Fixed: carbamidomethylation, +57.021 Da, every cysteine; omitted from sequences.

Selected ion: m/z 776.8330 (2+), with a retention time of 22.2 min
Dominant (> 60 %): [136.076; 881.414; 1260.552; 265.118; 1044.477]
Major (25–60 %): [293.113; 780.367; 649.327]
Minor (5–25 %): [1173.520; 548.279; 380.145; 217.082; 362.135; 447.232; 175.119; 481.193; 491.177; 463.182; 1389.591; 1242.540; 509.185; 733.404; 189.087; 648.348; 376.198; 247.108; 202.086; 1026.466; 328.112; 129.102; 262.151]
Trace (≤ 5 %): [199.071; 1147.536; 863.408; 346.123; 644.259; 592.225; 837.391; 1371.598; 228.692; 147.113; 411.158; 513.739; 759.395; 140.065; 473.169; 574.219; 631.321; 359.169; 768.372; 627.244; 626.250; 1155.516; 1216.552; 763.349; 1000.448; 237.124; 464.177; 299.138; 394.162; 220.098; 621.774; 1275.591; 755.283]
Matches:
- YESEYTMTTANSR [99%]
Mods: none; Molecular formula: C64H97N17O26S; Calculated monoisotopic mass: 1551.6511 Da; Precursor mass error: +0.2 ppm; Bonds covered: 11 of 12; Measured neutral mass: 1551.651 Da
Assignments: {"y(1)+": 175.119, "y(2)+": 262.151, "y(4)+": 447.232, "y(5)+": 548.279, "y(6)+": 649.327, "y(7)+": 780.367, "y(8)+": 881.414, "y(9)+": 1044.477, "y(10)+": 1173.520, "y(11)+": 1260.552, "y(12)+": 1389.591, "b(2)+": 293.113, "b(3)+": 380.145, "b(4)+": 509.185, "y(3)-NH3+": 359.169, "y(6)-H2O+": 631.321, "y(8)-H2O+": 863.408, "y(9)-H2O+": 1026.466, "y(9)-H2O++": 513.739, "y(10)-H2O+": 1155.516, "y(11)-H2O+": 1242.540, "y(11)-H2O++": 621.774, "b(3)-H2O+": 362.135, "b(4)-H2O+": 491.177, "b(6)-H2O+": 755.283, "a(2)+": 265.118, "a(4)+": 481.193, "internal ES-CO": 189.087, "internal ES-H2O": 199.071, "internal ES": 217.082, "internal ESE-H2O": 328.112, "internal ESE": 346.123, "internal EYT": 394.162, "imm. Y": 136.076}

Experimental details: The protease here was trypsin. Note that the data were acquired on Q Exactive HF with HCD fragmentation.